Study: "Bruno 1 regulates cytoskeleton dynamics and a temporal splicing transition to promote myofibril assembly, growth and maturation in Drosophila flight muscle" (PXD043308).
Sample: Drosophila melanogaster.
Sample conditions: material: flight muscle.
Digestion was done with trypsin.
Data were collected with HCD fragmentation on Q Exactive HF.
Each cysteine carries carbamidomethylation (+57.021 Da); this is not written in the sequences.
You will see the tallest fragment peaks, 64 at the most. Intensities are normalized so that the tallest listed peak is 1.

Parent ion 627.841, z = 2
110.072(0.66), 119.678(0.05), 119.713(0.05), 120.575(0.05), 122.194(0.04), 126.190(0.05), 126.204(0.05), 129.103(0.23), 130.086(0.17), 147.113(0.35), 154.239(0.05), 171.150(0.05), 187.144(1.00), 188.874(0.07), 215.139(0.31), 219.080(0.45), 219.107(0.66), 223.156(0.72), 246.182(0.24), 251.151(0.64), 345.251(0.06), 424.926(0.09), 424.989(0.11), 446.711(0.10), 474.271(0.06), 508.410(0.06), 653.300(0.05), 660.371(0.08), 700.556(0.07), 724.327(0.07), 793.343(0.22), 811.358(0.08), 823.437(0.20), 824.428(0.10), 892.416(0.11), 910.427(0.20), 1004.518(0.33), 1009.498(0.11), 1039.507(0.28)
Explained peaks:
* 147.113 = y1+
* 246.182 = y2+
* 345.251 = y3+
* 1004.518 = y10+
* 251.151 = b2+
* 724.327 = b7+
* 811.358 = b8+
* 910.427 = b9+
* 1009.498 = b10+
* 129.103 = y1-H2O+
* 130.086 = y1-NH3+
* 793.343 = b8-H2O+
* 892.416 = b9-H2O+
* 446.711 = b9-H2O++
* 223.156 = a2+
* 187.144 = internal LT-CO
* 215.139 = internal LT
* 110.072 = immonium H
Putative IDs:
* HLTDDAASVVVK - 99%
Formula: C54H91N15O19
Theoretical neutral mass: 1253.6616 Da
Bonds covered: 6 of 11
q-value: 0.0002
Species: Drosophila melanogaster
Order taken from the database: H1-L2, T3-A7